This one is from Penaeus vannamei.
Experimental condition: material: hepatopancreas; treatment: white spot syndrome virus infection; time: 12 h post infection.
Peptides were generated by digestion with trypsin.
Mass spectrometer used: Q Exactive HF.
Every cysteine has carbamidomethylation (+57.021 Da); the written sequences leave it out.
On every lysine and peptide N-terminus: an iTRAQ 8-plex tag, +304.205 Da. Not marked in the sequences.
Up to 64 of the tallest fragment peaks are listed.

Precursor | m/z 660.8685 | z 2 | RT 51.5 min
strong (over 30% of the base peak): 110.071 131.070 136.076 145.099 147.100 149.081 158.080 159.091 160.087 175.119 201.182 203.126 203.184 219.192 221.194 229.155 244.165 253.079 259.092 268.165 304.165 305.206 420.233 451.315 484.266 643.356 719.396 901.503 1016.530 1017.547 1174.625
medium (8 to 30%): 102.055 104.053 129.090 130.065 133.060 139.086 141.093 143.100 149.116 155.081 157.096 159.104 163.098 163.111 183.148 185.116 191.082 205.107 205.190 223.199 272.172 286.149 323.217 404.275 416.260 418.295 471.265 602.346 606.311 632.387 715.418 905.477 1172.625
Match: DWLWIGAR (0.98)
Molecular formula: C56[13C]7H93N16[15N]O14
Precursor mass error: -5.2 ppm
Backbone bonds with an ion: 5 of 7
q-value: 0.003
Protein's organism: Penaeus vannamei
Measured neutral mass: 1319.722 Da
Peptide ends: one end was not made by the enzyme
Stretches of unproven order: I5-A7
Fragment ions: 159.091 W immonium | 175.119 y(1) | 286.149 y(3)-17 | 416.260 y(4) | 420.233 b(1) | 602.346 y(5) | 606.311 b(2) | 715.418 y(6) | 719.396 b(3) | 901.503 y(7) | 905.477 b(4)